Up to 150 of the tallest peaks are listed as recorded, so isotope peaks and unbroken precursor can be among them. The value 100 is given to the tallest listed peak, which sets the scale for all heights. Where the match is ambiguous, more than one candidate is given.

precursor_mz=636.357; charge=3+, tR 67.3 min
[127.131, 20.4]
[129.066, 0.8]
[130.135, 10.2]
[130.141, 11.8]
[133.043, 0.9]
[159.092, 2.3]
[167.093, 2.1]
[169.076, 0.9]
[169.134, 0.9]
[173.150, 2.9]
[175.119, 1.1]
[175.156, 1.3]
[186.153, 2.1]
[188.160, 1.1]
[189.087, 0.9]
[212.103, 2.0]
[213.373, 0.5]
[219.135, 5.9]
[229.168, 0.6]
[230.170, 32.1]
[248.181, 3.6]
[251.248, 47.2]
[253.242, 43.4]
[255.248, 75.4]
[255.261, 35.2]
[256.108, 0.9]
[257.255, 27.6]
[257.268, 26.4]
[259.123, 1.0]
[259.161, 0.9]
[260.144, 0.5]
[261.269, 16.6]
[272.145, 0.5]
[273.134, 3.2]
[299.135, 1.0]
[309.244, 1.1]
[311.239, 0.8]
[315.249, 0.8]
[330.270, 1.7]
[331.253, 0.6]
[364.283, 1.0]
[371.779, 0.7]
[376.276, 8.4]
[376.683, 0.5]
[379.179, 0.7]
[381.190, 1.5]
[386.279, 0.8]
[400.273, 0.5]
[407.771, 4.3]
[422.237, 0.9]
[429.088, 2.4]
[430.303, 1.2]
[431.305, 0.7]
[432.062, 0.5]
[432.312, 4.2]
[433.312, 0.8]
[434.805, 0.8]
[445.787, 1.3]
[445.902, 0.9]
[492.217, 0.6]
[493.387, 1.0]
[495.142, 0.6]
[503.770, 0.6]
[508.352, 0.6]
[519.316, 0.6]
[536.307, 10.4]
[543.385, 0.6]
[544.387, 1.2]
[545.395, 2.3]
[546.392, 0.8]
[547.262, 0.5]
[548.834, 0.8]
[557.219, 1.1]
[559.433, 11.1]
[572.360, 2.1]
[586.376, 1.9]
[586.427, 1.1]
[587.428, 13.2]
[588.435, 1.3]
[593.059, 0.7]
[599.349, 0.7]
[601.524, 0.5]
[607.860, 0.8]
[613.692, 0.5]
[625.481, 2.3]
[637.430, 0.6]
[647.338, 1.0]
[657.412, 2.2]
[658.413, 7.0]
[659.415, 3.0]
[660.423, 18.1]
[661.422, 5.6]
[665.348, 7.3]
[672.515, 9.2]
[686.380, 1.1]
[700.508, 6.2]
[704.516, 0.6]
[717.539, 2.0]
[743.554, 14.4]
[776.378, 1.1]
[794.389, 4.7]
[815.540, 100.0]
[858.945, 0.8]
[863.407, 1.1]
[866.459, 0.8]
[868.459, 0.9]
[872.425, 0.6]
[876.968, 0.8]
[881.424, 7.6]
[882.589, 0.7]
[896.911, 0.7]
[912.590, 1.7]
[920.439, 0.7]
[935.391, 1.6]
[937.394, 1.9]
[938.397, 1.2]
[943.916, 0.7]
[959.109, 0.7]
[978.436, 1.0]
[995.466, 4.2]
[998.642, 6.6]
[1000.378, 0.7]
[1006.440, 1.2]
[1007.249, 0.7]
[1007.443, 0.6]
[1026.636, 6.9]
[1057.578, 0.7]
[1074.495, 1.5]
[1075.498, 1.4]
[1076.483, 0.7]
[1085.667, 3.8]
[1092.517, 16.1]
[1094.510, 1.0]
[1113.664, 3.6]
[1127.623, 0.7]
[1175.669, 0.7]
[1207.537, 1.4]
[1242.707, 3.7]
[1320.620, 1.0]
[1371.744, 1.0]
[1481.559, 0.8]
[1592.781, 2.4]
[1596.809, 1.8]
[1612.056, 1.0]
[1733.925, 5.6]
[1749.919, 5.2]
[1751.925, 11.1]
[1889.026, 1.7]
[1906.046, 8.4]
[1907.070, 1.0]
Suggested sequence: [+229.1629]-K[+229.1629]LDPNSEEC[+57.0215]K[+229.1629] - confident, 99%
Modifications: a TMT 6/10/11-plex tag on the N-terminus, a TMT 6/10/11-plex tag on K1, carbamidomethylation on C9 and a TMT 6/10/11-plex tag on K10; Chemical formula: C73[13C]12H142N17[15N]3O26S; Monoisotopic mass: 1906.0438 Da; Share of listed intensity explained: 40%; Protein match: Eukaryotic translation elongation factor 1 gamma (A0A3Q2GQB4); Protein's organism: Cyprinodon variegatus; Order taken from the database: none
Peak assignments:
* 815.540 = b3
* 230.170 = tag ion
* 127.131 = reporter
* 1092.517 = y7
* 587.428 = b1
* 130.141 = reporter
* 559.433 = a1
* 536.307 = y2
* 130.135 = reporter
* 672.515 = a2
* 376.276 = y1
* 881.424 = y5
* 665.348 = y3
* 1026.636 = b5
* 998.642 = a5
* 700.508 = b2
* 794.389 = y4
* 995.466 = y6
* 1085.667 = a6
* 1242.707 = b7
* 1113.664 = b6
* 912.590 = b4
* 1207.537 = y8
* 588.435 = b1 iso1
* 686.380 = b8(2+)
* 776.378 = y4-18
* 557.219 = int PNSEE
* 863.407 = y5-18
* 1320.620 = y9
* 299.135 = int PNS
* 978.436 = y6-17
* 647.338 = y3-18
* 1371.744 = b8
* 133.043 = Imm-C(cam)
* 260.144 = y2-17(2+)

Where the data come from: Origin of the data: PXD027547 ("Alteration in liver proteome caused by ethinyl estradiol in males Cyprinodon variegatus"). The sample was obtained from Cyprinodon variegatus. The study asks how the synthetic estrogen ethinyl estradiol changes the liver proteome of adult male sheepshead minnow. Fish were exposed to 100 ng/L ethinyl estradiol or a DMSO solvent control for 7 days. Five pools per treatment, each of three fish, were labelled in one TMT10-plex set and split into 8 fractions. Sample details: run type: fraction series; material: liver; sex: male; TMT mix: 5 ethinyl estradiol 100 ng/L pools and 5 solvent control (DMSO) pools; time: 7 days exposure. Proteins were digested with trypsin. The experiment used LTQ Orbitrap Elite as its mass spectrometer.